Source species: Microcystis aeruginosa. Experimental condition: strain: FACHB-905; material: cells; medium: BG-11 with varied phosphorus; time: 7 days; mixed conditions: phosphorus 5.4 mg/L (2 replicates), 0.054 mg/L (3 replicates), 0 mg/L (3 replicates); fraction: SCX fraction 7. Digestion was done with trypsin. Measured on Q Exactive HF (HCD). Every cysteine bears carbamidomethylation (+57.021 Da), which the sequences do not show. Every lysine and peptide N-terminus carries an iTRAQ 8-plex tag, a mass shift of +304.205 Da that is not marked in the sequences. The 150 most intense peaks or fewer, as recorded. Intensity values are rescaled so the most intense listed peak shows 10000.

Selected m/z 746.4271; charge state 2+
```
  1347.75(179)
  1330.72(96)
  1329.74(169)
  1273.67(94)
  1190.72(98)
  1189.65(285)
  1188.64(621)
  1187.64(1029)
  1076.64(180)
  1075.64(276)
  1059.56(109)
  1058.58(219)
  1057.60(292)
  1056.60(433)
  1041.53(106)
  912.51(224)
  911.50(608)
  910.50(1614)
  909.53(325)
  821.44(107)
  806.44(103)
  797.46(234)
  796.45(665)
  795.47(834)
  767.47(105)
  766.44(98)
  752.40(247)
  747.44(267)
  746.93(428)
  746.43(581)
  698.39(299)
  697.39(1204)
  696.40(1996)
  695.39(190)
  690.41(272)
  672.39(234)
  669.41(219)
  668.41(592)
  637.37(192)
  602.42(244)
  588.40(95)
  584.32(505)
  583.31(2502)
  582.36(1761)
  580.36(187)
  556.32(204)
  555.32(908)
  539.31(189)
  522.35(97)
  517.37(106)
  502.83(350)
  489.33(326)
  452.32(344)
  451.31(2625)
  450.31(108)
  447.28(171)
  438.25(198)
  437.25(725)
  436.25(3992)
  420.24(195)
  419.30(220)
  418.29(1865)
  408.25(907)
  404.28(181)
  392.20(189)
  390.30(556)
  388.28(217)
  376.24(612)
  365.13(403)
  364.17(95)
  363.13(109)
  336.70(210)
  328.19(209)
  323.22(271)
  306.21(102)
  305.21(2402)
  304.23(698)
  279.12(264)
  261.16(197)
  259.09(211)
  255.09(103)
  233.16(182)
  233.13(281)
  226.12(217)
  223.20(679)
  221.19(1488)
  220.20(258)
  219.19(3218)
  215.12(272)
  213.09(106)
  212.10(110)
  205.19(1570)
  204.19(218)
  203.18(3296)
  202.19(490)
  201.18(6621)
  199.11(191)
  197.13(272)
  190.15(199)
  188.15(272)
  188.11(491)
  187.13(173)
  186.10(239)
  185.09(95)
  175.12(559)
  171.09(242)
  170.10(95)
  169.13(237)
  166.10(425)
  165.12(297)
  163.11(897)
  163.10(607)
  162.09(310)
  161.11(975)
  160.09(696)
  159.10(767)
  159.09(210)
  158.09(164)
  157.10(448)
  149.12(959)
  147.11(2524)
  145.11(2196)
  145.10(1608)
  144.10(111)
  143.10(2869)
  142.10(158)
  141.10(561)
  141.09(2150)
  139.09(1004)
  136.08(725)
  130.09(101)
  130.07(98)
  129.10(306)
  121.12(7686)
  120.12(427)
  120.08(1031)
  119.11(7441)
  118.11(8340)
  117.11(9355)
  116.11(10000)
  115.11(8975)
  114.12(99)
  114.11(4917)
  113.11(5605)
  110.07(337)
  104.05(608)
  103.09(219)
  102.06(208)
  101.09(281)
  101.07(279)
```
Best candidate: MFLVDMK
ID confidence: almost certain, 98%
Modified residues: only the fixed ones | Molecular formula: C54[13C]14H114N14[15N]2O16S2 | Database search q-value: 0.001 | Protein match: NADH-dependent glutamate synthase large subunit (gltB, B0JQB9) | Species: Microcystis aeruginosa | Precursor neutral mass: 1490.840 Da
Labelled peaks:
- tag reporter, 116.11
- tag reporter, 117.11
- tag reporter, 115.11
- tag reporter, 118.11
- tag reporter, 121.12
- tag reporter, 119.11
- tag reporter, 113.11
- tag reporter, 114.11
- b1+, 436.25
- y1+, 451.31
- b2+, 583.31
- intact tag, 305.21
- b3+, 696.40
- y2+, 582.36
- b5+, 910.50
- a2+, 555.32
- a1+, 408.25
- b4+, 795.47
- b1+ 13C, 437.25
- y4+, 796.45
- imm. M, 104.05
- b5+ 13C, 911.50
- a3+, 668.41
- prec++, 746.43
- b2+ 13C, 584.32
- y6+, 1056.60
- prec++ 13C, 746.93
- tag reporter, 120.12
- y5+, 909.53
- y6+ 13C, 1057.60
- prec++ 13C2, 747.44
- y4+ 13C, 797.46
- b5+ 13C2, 912.51
- a3+ 13C, 669.41
- internal LVD, 328.19
- b1+ 13C2, 438.25
- b6+, 1041.53
- intact tag 13C, 306.21
- tag reporter, 114.12